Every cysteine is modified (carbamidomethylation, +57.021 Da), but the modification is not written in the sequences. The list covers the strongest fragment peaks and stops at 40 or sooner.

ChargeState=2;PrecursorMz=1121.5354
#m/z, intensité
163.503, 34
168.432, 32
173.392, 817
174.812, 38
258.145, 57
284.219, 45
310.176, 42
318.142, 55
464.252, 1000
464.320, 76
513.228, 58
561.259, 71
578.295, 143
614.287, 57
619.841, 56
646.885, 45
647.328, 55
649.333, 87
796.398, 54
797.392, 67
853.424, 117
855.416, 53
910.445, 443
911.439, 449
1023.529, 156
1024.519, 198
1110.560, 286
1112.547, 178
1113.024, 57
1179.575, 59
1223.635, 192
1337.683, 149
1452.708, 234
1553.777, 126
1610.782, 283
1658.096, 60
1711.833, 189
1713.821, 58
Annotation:
| m/z | ion |
|---|---|
| 310.176 | y2 +YK |
| 464.252 | y4 +PG |
| 578.295 | y5 +N |
| 649.333 | y6 +A |
| 796.398 | y7 +F |
| 853.424 | y8 +G |
| 910.445 | y9 +G |
| 1023.529 | y10 +I |
| 1110.560 | y11 +S |
| 1223.635 | y12 +L |
| 1337.683 | y13 +N |
| 1452.708 | y14 +N[Deamidated] |
| 1553.777 | y15 +T |
| 1610.782 | y16 +G |
| 1711.833 | y17 +T |
| 258.145 | b3 +AVS |
| 797.392 | y16-NH3^2 |
| 513.228 | b6-H2O |
| 614.287 | b7-H2O |
| 1112.547 | p-H2O^2 |
| 1113.024 | p-NH3^2 |
Proposed sequence: AVSGSETGTN[Deamidated]NLSIGGFANPGYK
Confidence in the match: 90%
Alternative assignments: AVSGSETGTNN[Deamidated]LSIGGFANPGYK (5%)
Too few site-determining ions to place the modification firmly.
Formula: C96H148N26O36
Theoretical neutral mass: 2241.0550 Da
Bond coverage: 16 of 22
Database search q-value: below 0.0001
Species: Ferrimicrobium acidiphilum
Observed mass: 2241.056 Da
Stretches of unproven order: A1-S3, G4-E6, P20-G21, Y22-K23

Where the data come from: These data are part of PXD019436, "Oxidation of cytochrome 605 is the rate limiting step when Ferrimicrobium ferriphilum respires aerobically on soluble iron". Derived from Ferrimicrobium acidiphilum DSM 19497. Sample details: run type: fraction series; strain: DSM 19497; material: cells; fraction: basic reverse phase fraction 09. Proteolysis was carried out with trypsin. Instrument used: Orbitrap Fusion. Fragmentation used: HCD.